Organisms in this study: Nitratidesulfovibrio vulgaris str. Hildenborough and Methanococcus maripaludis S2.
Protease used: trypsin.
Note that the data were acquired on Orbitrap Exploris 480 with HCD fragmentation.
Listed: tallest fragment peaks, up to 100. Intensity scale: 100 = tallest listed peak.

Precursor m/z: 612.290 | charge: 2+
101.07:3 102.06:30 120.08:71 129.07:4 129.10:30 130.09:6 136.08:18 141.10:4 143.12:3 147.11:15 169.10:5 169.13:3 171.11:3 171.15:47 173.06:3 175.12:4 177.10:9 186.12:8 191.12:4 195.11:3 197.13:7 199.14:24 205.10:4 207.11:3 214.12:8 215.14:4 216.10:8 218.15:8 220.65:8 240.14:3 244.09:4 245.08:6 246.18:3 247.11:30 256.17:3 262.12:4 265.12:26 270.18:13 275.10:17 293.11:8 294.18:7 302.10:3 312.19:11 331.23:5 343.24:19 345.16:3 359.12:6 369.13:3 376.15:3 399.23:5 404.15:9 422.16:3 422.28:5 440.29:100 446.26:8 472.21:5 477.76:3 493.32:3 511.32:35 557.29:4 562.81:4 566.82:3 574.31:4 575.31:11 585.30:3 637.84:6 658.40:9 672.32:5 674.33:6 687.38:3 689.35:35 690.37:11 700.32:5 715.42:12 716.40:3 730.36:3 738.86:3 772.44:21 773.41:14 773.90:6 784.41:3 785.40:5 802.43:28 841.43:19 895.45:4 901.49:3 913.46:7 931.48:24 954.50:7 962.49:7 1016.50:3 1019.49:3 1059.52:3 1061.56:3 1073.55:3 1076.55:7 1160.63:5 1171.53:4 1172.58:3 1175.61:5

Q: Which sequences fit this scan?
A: EYELNEDLAK - 90%

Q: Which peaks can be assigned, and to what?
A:
* 102.06 = a1
* 129.10 = y1-H2O
* 130.09 = y1-NH3
* 136.08 = immonium Y
* 147.11 = y1
* 218.15 = y2
* 265.12 = a2
* 275.10 = b2-H2O
* 293.11 = b2
* 331.23 = y3
* 359.12 = NED internal
* 404.15 = b3-H2O
* 422.16 = b3
* 446.26 = y4
* 472.21 = LNED internal
* 557.29 = y5-H2O
* 575.31 = y5
* 672.32 = y6-NH3
* 689.35 = y6
* 784.41 = y7-H2O
* 785.40 = y7-NH3
* 802.43 = y7
* 913.46 = y8-H2O
* 931.48 = y8
Likely also present: VVAEKYGKDAVNVGDEGGFAPPVK/4 at m/z 612.32, with b2 199.14, y2 246.18, b3 270.18, y3 343.24, b4 399.23, y4 440.29, y5 511.32, y6 658.40, y7 715.42, y8 772.44, b10 1061.56, b11 1160.63